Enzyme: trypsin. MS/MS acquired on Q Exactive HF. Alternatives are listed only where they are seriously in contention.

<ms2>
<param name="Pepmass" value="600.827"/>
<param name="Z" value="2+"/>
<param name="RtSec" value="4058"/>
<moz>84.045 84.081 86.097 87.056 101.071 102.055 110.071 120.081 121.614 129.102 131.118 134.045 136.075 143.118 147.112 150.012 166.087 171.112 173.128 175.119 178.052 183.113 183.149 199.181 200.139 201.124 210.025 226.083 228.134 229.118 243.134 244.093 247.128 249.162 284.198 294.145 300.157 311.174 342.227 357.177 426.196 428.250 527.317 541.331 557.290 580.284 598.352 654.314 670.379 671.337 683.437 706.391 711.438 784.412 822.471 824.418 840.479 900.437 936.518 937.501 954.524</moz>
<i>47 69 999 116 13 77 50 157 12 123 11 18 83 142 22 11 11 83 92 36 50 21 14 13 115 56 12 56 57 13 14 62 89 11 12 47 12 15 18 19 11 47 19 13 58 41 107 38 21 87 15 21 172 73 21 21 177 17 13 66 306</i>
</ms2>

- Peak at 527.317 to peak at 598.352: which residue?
  A difference of 71.035 is observed; it matches alanine (A), residue mass 71.037.

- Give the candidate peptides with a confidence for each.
  GLIKDALENID, 99%

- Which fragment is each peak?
  imm(L/I) at 86.097, b9 at 954.524, b8 at 840.479, b7 at 711.438, a2 at 143.118, imm(N) at 87.056, internal NI-CO at 200.139, b6 at 598.352, y2 at 247.128, b2 at 171.112, imm(E) at 102.055, imm(K-NH3) at 84.081, b9-NH3 at 937.501, internal EN at 244.093, internal NI at 228.134, internal EN-H2O at 226.083, internal IKDA at 428.250, imm(E-H2O) at 84.045, b8-H2O at 822.471, b5 at 527.317, internal LEN at 357.177, y1 at 134.045, y8-NH3 at 900.437, internal LE at 243.134, b9-H2O at 936.518, y2-H2O at 229.118, b3 at 284.198

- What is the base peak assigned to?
  It is imm(L/I) at m/z 86.097: the immonium ion of leucine or isoleucine.

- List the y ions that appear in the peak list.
  y1 and y2.

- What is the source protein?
  Heparin cofactor 2 (SERPIND1, P05546), residues 272 to 282.